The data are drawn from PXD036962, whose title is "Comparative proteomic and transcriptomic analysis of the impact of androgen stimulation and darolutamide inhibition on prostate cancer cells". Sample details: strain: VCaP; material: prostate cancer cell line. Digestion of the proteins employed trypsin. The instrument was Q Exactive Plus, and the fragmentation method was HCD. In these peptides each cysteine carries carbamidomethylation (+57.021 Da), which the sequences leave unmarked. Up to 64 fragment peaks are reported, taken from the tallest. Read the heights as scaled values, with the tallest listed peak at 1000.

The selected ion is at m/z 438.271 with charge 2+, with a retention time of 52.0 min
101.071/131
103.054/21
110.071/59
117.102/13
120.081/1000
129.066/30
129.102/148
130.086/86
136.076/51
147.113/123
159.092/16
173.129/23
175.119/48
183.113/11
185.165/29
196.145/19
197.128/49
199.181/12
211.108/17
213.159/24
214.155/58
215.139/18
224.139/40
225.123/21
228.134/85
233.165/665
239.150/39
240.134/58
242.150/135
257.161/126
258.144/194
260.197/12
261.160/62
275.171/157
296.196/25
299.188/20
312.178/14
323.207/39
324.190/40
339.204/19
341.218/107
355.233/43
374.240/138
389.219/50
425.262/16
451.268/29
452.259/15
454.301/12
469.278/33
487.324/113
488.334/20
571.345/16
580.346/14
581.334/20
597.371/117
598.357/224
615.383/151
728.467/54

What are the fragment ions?
imm(Q) at 101.071 | imm(F) at 120.081 | y1-H2O+ at 129.102 | y1-NH3+ at 130.086 | y1+ at 147.113 | int LV-CO at 185.165 | int LV at 213.159 | int IQ-CO at 214.155 | int VQ at 228.134 | a2+ at 233.165 | int IQ at 242.150 | y2-H2O+ at 257.161 | y2-NH3+ at 258.144 | b2+ at 261.160 | y2+ at 275.171 | int QLV at 341.218 | int IQL at 355.233 | y3+ at 374.240 | b3+ at 389.219 | int IQLV at 454.301 | int QLVQ at 469.278 | y4+ at 487.324 | y5-NH3+ at 598.357 | y5+ at 615.383 | y6+ at 728.467

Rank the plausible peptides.
  FIQLVQK | 99%

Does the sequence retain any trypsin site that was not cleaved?
No, none.

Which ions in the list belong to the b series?
b2 and b3.

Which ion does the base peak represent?
Identity of m/z 120.081: imm(F) - the immonium ion of phenylalanine.